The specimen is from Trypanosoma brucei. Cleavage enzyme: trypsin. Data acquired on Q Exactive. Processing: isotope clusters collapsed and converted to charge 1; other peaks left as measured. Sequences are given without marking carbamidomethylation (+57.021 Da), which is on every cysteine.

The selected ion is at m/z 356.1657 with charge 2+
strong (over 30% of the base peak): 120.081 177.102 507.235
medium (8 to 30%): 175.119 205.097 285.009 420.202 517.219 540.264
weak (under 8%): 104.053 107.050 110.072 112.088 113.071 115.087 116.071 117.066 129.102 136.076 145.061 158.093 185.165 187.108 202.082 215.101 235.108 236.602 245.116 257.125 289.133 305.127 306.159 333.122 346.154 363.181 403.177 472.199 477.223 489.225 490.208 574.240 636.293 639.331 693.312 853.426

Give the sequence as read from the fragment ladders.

The precursor at m/z 356.1657, charge 2+, has a neutral mass of 710.317 Da.

y series | from C-terminus | start H2O + H+ (19.018):
y1 175.119: +156.101 = R
y2 306.159: +131.040 = M
y3 363.181: +57.022 = G
y4 420.202: +57.021 = G
y5 507.235: +87.033 = S
Going from the last y ion to the whole peptide (MH+): 204.09 = a gap, perhaps F + G

Together the steps give <204.09>SGGMR, with each open stretch written as its mass.

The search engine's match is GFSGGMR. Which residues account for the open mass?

The gap of 204.09 is GF, calculated 204.090.
The whole peptide comes to 710.317 Da, against 710.317 measured.

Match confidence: confident, 99%
Peaks accounted for: {"104.053": "M immonium", "112.088": "R-NH3 immonium", "117.066": "internal-SG-CO", "120.081": "F immonium", "145.061": "internal-SG", "158.093": "y1-NH3", "175.119": "y1", "177.102": "a2", "202.082": "internal-SGG", "205.097": "b2", "235.108": "internal-FS", "245.116": "y5-H2O 2+", "289.133": "y2-NH3", "306.159": "y2", "333.122": "internal-SGGM", "346.154": "y3-NH3", "363.181": "y3", "403.177": "y4-NH3", "420.202": "y4", "489.225": "y5-H2O", "490.208": "y5-NH3", "507.235": "y5", "636.293": "y6-H2O"}